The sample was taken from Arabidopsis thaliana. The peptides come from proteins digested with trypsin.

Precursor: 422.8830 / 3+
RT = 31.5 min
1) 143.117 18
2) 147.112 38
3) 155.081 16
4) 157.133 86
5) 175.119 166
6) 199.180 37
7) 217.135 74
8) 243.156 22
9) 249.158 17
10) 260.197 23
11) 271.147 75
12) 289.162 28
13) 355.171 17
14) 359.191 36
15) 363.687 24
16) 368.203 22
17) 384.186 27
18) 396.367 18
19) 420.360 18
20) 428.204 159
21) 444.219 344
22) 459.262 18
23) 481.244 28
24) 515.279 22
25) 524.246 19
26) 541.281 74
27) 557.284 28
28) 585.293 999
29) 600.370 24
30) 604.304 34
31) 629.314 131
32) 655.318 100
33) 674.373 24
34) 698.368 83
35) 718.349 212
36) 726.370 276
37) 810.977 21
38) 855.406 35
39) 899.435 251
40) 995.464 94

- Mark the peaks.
  b2 155.081, y1 175.119, b8-NH3²⁺ 355.171, b8²⁺ 363.687, b4 368.203, y4 444.219, y5-NH3 524.246, y12²⁺ 585.293, y7 655.318, a8 698.368, b8 726.370, y9 899.435

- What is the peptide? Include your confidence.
  PGGRPFGGPPGDR
Confidence in the match: secure
Close rivals: nothing close

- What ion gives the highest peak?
  m/z: 585.293 | Ion: y12²⁺ | Description: the last 12 residues (GGRPFGGPPGDR), charge 2+

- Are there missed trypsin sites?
  Missed cleavages: none.

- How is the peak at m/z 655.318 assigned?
  The ion y7 gives the peak at m/z 655.318; it corresponds to the last 7 residues (GGPPGDR), charge 1+.